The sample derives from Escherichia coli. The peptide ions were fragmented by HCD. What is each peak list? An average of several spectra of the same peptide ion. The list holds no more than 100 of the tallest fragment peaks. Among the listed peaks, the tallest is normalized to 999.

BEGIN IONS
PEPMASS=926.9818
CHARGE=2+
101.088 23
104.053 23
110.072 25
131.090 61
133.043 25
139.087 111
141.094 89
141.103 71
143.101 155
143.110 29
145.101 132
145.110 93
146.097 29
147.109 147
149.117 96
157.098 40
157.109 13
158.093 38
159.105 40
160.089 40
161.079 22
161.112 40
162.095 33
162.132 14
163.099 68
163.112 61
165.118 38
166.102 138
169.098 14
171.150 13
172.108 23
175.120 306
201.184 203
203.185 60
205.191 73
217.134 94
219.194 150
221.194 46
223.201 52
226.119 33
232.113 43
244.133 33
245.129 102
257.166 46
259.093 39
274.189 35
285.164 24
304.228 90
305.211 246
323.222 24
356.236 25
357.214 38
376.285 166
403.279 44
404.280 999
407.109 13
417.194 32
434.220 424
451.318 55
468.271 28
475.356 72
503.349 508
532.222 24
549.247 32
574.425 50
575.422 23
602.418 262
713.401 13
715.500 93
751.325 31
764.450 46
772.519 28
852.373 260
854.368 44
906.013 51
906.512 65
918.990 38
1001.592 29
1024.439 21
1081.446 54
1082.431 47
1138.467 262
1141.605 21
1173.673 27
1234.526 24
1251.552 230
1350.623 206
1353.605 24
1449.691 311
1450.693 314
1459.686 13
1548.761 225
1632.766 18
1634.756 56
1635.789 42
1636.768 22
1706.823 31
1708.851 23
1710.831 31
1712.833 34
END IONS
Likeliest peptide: [iTRAQ8plex]-VVVLGGGDTAMDC[Carbamidomethyl]VR, probability 99%
Molecular formula: C70[13C]7H133N22[15N]O25S2 | Matched intensity: 58% | Cleavages seen: 12 of 14 | Stretches of unproven order: G6-D8
Assigned peaks:
104.053,imm. M
133.043,imm. C(cam)
157.109,y1-H2O
158.093,y1-NH3
175.120,y1
257.166,y2-NH3
274.189,y2
305.211,cleaved tag
376.285,a1
404.280,b1
407.109,internal MDC[Carbamidomethyl]
417.194,y3-NH3
434.220,y3
475.356,a2
503.349,b2
532.222,y4-NH3
549.247,y4
574.425,a3
575.422,a3 isotope
602.418,b3
715.500,b4
751.325,y6
772.519,b5
852.373,y7
1001.592,b8
1081.446,y10
1138.467,y11
1173.673,b10
1234.526,y12-NH3
1251.552,y12
1350.623,y13
1449.691,y14
1450.693,y14 isotope